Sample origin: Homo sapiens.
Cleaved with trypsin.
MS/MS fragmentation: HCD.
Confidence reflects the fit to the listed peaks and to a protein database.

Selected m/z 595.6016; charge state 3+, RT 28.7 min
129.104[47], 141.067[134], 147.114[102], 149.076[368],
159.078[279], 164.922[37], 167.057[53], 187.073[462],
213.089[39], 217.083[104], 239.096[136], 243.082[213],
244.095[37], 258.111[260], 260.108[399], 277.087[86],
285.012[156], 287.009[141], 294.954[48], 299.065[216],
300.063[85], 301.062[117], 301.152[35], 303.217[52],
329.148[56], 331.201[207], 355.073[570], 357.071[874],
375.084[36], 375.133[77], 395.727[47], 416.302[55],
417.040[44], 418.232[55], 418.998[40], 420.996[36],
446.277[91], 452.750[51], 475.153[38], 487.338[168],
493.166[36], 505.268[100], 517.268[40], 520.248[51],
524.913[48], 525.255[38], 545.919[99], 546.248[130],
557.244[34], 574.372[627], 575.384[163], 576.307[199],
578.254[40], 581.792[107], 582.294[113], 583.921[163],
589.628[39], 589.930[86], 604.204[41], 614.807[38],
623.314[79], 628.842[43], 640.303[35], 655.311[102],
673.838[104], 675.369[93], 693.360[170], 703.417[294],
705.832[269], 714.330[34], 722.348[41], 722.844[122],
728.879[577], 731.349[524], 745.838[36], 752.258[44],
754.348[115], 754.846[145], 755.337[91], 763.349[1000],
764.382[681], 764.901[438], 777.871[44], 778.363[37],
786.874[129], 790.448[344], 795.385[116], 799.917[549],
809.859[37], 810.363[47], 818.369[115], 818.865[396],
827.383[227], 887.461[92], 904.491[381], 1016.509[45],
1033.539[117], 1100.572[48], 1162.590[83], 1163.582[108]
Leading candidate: MQDTM(ox)EENSESALRK, 0.99
Formula: C69H117N21O30S2; Calculated mass: 1783.7717 Da; Precursor error: +6.3 ppm; Explained intensity: 42%; Bonds covered: 14 of 14; Taxon: Homo sapiens
Peaks accounted for: 147.114 -> y1; 303.217 -> y2; 416.302 -> y3; 487.338 -> y4; 574.372 -> y5; 703.417 -> y6; 790.448 -> y7; 395.727 -> y7++; 904.491 -> y8; 452.750 -> y8++; 1033.539 -> y9; 517.268 -> y9++; 1162.590 -> y10; 581.792 -> y10++; 655.311 -> y11++; 705.832 -> y12++; 763.349 -> y13++; 827.383 -> y14++; 260.108 -> b2; 375.133 -> b3; 752.258 -> b6; 129.104 -> y1-H2O; 887.461 -> y8-NH3; 1016.509 -> y9-NH3; 623.314 -> y11-CH4SO++; 673.838 -> y12-CH4SO++; 731.349 -> y13-CH4SO++; 754.348 -> y13-H2O++; 754.846 -> y13-NH3++; 795.385 -> y14-CH4SO++; 818.369 -> y14-H2O++; 818.865 -> y14-NH3++; 243.082 -> b2-NH3; 589.930 -> parent-NH3+++; 493.166 -> internal DTM(ox)E; 582.294 -> y10++ isotope